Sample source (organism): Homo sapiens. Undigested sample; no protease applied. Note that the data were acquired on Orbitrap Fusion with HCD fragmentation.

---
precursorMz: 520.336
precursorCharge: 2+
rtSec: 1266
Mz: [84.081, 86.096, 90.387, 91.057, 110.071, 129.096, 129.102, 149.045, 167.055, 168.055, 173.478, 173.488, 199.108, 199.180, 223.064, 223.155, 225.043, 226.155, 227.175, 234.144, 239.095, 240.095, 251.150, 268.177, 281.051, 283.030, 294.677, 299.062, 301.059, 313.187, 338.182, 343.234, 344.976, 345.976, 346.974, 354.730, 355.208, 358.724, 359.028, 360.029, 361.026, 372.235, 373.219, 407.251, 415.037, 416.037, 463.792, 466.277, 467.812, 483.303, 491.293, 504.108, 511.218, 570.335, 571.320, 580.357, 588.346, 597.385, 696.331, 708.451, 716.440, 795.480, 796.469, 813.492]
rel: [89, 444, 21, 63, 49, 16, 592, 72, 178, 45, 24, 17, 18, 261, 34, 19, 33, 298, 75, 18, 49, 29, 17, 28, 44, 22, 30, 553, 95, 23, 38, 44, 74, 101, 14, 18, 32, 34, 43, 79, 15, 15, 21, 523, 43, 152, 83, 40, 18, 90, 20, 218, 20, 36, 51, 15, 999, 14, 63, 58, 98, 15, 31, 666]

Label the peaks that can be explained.
m/z 84.081: K-17 immonium
m/z 86.096: L/I immonium
m/z 199.108: int. PT
m/z 199.180: a2
m/z 226.155: int. PK
m/z 227.175: b2
m/z 234.144: y2
m/z 294.677: y5^2
m/z 355.208: int. PTR
m/z 358.724: y6^2
m/z 372.235: y3-18
m/z 373.219: y3-17
m/z 407.251: y7^2
m/z 463.792: y8^2
m/z 467.812: b8^2
m/z 483.303: int. KPTR
m/z 491.293: y4
m/z 570.335: y5-18
m/z 571.320: y5-17
m/z 580.357: int. PKPTR
m/z 588.346: y5
m/z 708.451: int. PKPTRK
m/z 716.440: y6
m/z 795.480: y7-18
m/z 796.469: y7-17
m/z 813.492: y7

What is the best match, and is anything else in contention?
ILPKPTRKS [high]

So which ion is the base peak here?
Peak m/z 588.346 -> y5: the last 5 residues (PTRKS), charge 1+.

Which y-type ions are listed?
y2, y4, y5, y6, y7 and y8.

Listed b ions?
b2 and b8.